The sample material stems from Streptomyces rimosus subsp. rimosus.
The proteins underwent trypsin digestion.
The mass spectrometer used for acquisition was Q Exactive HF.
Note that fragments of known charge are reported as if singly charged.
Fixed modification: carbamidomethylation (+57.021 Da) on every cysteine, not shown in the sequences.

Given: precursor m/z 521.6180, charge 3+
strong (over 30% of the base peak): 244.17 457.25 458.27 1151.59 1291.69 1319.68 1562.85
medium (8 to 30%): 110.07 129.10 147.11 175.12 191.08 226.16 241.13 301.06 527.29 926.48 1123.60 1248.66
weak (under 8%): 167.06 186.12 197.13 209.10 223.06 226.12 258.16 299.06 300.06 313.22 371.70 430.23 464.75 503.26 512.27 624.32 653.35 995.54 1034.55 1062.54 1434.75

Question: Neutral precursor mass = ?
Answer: The value is 1561.832 Da, the product of (m/z − 1.00728) and 3.

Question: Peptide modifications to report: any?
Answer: None to report.

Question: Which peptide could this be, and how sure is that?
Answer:
* TRPSGSRPSPQPAPK 99%

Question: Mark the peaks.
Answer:
147.11,y1
244.17,y2
653.35,y13^2
258.16,b2
371.70,b7^2
926.48,b9
512.27,b10^2
1151.59,b11
1319.68,b13
129.10,y1-18
226.16,y2-18
241.13,b2-17
1123.60,a11
1291.69,a13
1562.85,prec
226.12,internal-PQ